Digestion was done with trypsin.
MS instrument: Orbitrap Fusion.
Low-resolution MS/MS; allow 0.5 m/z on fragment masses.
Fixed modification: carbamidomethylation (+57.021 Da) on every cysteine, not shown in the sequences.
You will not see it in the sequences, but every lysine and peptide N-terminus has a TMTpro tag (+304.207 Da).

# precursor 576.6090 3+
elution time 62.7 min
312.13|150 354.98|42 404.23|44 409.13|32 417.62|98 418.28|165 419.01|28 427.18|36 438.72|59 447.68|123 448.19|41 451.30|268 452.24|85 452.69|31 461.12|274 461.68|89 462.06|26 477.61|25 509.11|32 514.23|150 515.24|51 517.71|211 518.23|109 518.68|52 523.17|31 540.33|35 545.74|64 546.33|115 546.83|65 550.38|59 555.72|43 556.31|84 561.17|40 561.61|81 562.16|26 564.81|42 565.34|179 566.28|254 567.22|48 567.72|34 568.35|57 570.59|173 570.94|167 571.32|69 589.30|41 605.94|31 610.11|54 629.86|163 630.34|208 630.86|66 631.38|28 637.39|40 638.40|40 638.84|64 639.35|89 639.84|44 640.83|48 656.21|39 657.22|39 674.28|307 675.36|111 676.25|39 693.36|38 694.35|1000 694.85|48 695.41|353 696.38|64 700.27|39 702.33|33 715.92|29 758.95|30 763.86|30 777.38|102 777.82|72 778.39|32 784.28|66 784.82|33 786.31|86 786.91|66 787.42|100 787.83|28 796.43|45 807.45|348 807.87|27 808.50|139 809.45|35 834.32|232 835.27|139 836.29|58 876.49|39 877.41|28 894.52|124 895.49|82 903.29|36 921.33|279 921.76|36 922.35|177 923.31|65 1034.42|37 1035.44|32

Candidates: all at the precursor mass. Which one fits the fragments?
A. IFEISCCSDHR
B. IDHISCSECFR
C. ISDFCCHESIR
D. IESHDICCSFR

Selected: A, IFEISCCSDHR. Matched b and y ions per candidate: 17 for A, 3 for B, 3 for C and 4 for D.

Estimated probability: 99%
Matched peaks: 694.35 -> b3, 807.45 -> b4, 674.28 -> y5, 921.33 -> y7, 461.12 -> y7^2, 834.32 -> y6, 517.71 -> y8^2, 565.34 -> b2, 570.59 -> parent-H2O^3, 418.28 -> b1, 312.13 -> y2, 514.23 -> y4, 835.27 -> y6 13C, 894.52 -> b5, 447.68 -> b5^2, 675.36 -> y5 13C, 777.38 -> b10^2, 417.62 -> y6^2, 895.49 -> b5 13C, 515.24 -> y4 13C, 1034.42 -> y8, 427.18 -> y3